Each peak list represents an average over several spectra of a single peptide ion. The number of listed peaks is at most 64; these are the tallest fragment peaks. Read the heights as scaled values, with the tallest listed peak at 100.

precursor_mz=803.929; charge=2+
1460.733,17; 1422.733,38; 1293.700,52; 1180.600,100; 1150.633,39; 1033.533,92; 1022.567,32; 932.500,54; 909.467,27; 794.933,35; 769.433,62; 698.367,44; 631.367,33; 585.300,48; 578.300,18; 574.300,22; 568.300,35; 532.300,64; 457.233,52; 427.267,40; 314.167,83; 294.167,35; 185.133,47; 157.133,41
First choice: ALEIFTYALQYFK - 99%
Mods: none
Elemental formula: C80H115N15O20
Explained intensity: 81%
Peaks accounted for:
y9 1180.600
y8 1033.533
b3 314.167
y6 769.433
y7 932.500
y10 1293.700
y3 457.233
y4 585.300
b2 185.133
y5 698.367
a2 157.133
b4 427.267
b10 1150.633
y11 1422.733
parent-18^2+ 794.933
b9 1022.567
b8 909.467
b12 1460.733

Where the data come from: This sample is of Rattus norvegicus origin. Peptides were fragmented with CID.